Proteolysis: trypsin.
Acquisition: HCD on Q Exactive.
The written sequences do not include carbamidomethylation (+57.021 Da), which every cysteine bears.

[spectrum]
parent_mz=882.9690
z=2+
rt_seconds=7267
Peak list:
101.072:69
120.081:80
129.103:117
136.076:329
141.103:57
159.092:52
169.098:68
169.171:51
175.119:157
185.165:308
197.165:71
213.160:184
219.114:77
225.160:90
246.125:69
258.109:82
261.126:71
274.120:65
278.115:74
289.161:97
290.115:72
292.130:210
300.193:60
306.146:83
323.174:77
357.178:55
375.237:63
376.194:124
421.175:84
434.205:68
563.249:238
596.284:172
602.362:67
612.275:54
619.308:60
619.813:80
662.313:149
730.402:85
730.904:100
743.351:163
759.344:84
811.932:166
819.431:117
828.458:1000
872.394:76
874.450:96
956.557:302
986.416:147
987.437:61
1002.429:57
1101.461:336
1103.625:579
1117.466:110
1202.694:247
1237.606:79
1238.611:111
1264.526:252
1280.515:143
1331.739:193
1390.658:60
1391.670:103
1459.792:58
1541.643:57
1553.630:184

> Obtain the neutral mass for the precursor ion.
Neutral mass = 2 × (m/z − 1.00728) = 1763.923 Da.

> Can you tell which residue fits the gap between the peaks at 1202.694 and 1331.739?
The gap is 129.045, which matches glutamate (E), residue mass 129.043.

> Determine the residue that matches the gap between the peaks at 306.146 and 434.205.
Observed difference: 128.059. Matching residue: glutamine (Q). Residue mass: 128.059.

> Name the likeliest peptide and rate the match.
AAYQEVFKPENISLR
Conf.: near certain, 99%
Also possible: none in contention

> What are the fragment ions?
imm. Q (101.07); imm. F (120.08); imm. Y (136.08); y1 (175.12); int. QE (258.11); int. YQ (292.13); b3 (306.15); int. QEV (357.18); y3 (375.24); int. YQE (421.18); b4 (434.21); b5 (563.25); y5 (602.36); b6 (662.31); y12++ (730.40); y12++ iso1 (730.90); y13++ (811.93); y7 (828.46); prec-NH3++ (874.45); y8 (956.56); y9 (1103.63); y10 (1202.69); y11 (1331.74); y12 (1459.79)
Further peaks fit a co-eluting peptide: LVSWYDNEYGYSNR (2+), giving b2 (213.16); y2 (289.16); b3 (300.19); y3 (376.19); y5 (596.28); y6 (759.34); y8 (1002.43); y9 (1117.47); y10 (1280.52); y12 (1553.63)